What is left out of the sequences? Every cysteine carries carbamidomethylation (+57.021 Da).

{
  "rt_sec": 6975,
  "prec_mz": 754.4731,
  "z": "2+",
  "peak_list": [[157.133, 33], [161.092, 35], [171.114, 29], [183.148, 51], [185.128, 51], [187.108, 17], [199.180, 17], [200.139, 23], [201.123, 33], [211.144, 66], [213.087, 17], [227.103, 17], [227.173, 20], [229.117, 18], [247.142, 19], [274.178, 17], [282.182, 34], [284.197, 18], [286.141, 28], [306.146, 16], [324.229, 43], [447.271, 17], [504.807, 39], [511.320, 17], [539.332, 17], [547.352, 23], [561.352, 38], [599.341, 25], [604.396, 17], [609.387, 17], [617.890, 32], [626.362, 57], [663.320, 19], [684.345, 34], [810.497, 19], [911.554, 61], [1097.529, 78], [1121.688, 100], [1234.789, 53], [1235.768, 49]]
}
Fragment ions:
157.133 a2
161.092 y2
185.128 b2
274.178 y3
324.229 int. PLI
447.271 b9-H2O++
504.807 b10++
561.352 b11++
599.341 int. PLSSLT
609.387 b12-NH3++
617.890 b12++
810.497 b8
911.554 b9
1121.688 b11
1234.789 b12
First choice: LAKPLSSLTPLILAA
Assignment confidence: 65%
Other candidates: LAKPLSSLTPLIIAA (confidence 30%)
These differ only by I and L, which have the same mass.
Observed mass: 1506.932 Da

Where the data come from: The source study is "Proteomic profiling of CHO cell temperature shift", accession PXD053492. This one is from Cricetulus griseus. Experimental condition: strain: CHO-K1 (monoclonal antibody producing); material: cells; medium: SFM-II; treatment: temperature shift to 31 °C. The digestion used trypsin. Tandem mass spectra were obtained on Orbitrap Eclipse by means of HCD fragmentation.